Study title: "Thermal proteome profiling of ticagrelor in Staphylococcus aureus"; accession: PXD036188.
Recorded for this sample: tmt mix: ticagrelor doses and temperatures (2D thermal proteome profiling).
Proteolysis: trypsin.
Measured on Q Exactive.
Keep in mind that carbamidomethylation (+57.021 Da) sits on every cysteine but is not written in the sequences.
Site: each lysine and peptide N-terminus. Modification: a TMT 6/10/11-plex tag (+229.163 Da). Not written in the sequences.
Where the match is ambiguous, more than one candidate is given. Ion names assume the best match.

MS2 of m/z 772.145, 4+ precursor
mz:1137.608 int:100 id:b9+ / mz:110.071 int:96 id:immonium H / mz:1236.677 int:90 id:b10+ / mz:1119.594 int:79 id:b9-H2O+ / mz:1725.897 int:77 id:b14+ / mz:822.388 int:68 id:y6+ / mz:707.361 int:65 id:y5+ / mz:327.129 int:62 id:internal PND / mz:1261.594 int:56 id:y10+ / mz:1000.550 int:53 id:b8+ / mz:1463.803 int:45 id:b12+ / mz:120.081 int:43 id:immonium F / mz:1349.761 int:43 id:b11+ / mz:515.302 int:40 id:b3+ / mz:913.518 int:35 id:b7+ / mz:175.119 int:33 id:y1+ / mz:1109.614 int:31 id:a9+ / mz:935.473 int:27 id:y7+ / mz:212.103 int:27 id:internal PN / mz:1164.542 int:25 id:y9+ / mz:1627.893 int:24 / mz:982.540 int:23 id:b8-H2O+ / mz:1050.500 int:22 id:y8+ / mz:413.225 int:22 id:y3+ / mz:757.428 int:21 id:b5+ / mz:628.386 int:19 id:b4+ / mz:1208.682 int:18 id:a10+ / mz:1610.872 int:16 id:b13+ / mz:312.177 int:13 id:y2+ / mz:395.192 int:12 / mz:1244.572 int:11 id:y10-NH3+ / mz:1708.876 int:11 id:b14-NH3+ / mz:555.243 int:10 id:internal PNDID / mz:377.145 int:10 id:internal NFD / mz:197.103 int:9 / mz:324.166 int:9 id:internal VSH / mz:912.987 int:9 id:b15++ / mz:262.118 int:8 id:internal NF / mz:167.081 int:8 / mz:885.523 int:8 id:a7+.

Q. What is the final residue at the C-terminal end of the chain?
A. Arginine (R).

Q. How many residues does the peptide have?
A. Its length is 25 residues.

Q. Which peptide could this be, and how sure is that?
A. GIDIEGVSHVINFDVPNDIDFFTHR
Match probability: 99%

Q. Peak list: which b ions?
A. b3, b4, b5, b7, b8, b9, b10, b11, b12, b13, b14 and b15.